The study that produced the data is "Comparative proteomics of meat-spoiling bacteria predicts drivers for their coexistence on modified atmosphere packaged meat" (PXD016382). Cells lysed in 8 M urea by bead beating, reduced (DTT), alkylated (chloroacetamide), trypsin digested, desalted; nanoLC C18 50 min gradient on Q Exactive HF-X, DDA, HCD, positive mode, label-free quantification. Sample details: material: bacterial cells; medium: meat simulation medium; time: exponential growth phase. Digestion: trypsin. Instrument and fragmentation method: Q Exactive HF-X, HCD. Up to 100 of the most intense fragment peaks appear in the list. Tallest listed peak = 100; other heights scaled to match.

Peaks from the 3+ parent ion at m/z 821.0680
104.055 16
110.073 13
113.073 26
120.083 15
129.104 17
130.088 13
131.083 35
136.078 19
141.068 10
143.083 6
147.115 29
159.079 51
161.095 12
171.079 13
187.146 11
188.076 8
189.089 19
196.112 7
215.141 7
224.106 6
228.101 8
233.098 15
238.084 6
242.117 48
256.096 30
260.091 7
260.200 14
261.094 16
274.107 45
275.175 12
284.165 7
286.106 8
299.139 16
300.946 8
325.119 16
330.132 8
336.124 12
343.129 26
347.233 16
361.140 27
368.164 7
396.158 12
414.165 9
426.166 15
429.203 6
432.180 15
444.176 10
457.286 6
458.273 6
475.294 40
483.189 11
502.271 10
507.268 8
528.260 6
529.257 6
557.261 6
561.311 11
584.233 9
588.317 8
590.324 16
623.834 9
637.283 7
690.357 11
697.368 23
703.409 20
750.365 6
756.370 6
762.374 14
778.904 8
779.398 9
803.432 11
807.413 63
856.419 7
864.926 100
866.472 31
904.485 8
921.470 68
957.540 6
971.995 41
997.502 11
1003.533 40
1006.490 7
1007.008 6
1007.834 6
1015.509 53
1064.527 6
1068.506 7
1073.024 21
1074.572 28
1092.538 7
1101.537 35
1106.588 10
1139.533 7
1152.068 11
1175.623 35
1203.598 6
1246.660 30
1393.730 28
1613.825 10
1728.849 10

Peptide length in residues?
Residue count: 23.

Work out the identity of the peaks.
147.115 -> y1 +K, 260.200 -> y2 +I, 347.233 -> y3 +S, 475.294 -> y4 +Q, 590.324 -> y5 +D, 703.409 -> y6 +L, 866.472 -> y7 +Y, 1003.533 -> y8 +H, 502.271 -> y8 2+, 1074.572 -> y9 +A, 1175.623 -> y10 +T, 588.317 -> y10 2+, 1246.660 -> y11 +A, 623.834 -> y11 2+, 1393.730 -> y12 +F, 697.368 -> y12 2+, 778.904 -> y13 2+ +Y, 1613.825 -> y14 +G, 807.413 -> y14 2+, 1728.849 -> y15 +D, 864.926 -> y15 2+, 921.470 -> y16 2+ +I, 971.995 -> y17 2+ +T, 1015.509 -> y18 2+ +S, 1073.024 -> y19 2+ +D, 1101.537 -> y20 2+ +G, 1152.068 -> y21 2+ +T, 159.079 -> b2 +AS, 432.180 -> b5 +TGD, 129.104 -> y1-H2O, 130.088 -> y1-NH3, 457.286 -> y4-H2O, 856.419 -> y15-NH3 2+, 1092.538 -> y20-H2O 2+, 141.068 -> b2-H2O, 242.117 -> b3-H2O, 299.139 -> b4-H2O, 414.165 -> b5-H2O, 131.083 -> a2, 161.095 -> int. ST-CO, 171.079 -> int. ST-H2O, 187.146 -> int. TI-CO, 189.089 -> int. ST, 215.141 -> int. TI, 256.096 -> int. TGD-H2O, 260.091 -> int. GDS, 274.107 -> int. TGD, 336.124 -> int. DGY, 361.140 -> int. STGD, 368.164 -> int. GYF, 110.073 -> H immonium, 120.083 -> F immonium, 136.078 -> Y immonium

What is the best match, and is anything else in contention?
ASTGDSTIDGYFATAHYLDQSIK
ID confidence: confident
Alternatives: -

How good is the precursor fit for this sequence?
Expected m/z 821.0554; deviation +15.3 ppm.

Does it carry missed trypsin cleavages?
None were missed.